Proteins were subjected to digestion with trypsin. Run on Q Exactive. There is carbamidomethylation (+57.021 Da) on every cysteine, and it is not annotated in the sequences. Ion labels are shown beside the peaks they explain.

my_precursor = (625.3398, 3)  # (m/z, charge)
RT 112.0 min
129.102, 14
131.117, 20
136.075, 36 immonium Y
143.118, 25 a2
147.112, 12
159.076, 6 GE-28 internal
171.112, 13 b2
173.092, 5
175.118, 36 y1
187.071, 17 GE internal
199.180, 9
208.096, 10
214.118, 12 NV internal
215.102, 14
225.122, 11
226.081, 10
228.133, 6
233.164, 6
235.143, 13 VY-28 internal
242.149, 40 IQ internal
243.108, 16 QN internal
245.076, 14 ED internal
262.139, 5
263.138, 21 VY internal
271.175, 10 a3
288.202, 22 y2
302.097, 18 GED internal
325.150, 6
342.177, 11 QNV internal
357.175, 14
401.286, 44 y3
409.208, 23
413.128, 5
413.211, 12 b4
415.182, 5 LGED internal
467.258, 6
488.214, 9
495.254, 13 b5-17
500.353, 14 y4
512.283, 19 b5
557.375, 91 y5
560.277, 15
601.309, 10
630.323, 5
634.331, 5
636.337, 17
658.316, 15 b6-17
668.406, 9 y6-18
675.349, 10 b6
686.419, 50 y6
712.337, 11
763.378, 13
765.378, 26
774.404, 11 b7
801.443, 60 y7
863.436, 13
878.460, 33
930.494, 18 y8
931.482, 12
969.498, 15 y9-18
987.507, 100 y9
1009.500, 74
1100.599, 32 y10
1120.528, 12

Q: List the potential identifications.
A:
- GIQNVYVLGEDEGVILR, 99%

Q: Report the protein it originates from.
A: Major vault protein (MEDL_1285, A0A8S3PSE1), residues 347 to 363 (other genes whose proteins hold it: 1).

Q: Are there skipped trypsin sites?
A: Missed cleavages: none.